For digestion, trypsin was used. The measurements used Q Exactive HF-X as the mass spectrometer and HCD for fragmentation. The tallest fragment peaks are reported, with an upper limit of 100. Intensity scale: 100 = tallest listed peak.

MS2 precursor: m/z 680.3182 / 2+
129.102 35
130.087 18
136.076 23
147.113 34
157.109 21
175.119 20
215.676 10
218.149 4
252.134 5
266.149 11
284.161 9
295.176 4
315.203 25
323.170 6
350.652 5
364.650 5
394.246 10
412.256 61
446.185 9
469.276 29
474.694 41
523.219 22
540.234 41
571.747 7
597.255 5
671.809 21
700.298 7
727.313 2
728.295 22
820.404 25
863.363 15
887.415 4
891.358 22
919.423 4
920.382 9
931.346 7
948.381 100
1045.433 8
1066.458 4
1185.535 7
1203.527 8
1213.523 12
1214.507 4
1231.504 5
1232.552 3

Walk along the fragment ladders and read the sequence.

Given a precursor m/z of 680.3182 and a charge of 2+, the neutral mass equals 1358.622 Da.

Series: y; read from: C-terminus; start: water plus a proton (19.018):
y1 147.113: +128.095 = K
y2 218.149: +71.036 = A
y3 315.203: +97.054 = P
y4 412.256: +97.053 = P
y5 469.276: +57.020 = G
y? 820.404: +351.128 = a gap (residues unknown)
y? 1203.527: +383.123 = a gap (residues unknown)
Last y ion to MH+: 156.10 = R

b series from the N-terminal end, starting value H+ (1.007):
b? 540.234: +539.227 = a gap (residues unknown)
b? 597.255: +57.021 = G
b? 728.295: +131.040 = M
b? 891.358: +163.063 = Y
b? 948.381: +57.023 = G
b? 1045.433: +97.052 = P
b? 1213.523: +168.090 = a mass that would fit A + P
How far from the last b ion to MH+ minus water? 128.10 = K

Together the steps give R(383.123 Da)GMYGPPAK, with each open stretch written as its mass.

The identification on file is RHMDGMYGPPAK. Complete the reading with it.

HMD weighs 383.126, for the gap of 383.123.
The peptide's calculated mass is 1358.622 Da.

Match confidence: 99%
Fragment ions: 129.102 is y1-H2O; 130.087 is y1-NH3; 136.076 is immonium Y; 147.113 is y1; 218.149 is y2; 252.134 is int(GPP); 266.149 is int(PPA); 315.203 is y3; 323.170 is int(GPPA); 364.650 is b6^2; 394.246 is y4-H2O; 412.256 is y4; 446.185 is b7^2; 469.276 is y5; 474.694 is b8^2; 523.219 is b9^2; 540.234 is b4; 571.747 is b10^2; 597.255 is b5; 671.809 is p-NH3^2; 700.298 is a6; 728.295 is b6; 820.404 is y8; 863.363 is a7; 891.358 is b7; 920.382 is a8; 931.346 is b8-NH3; 948.381 is b8; 1045.433 is b9; 1185.535 is a11; 1203.527 is y11; 1213.523 is b11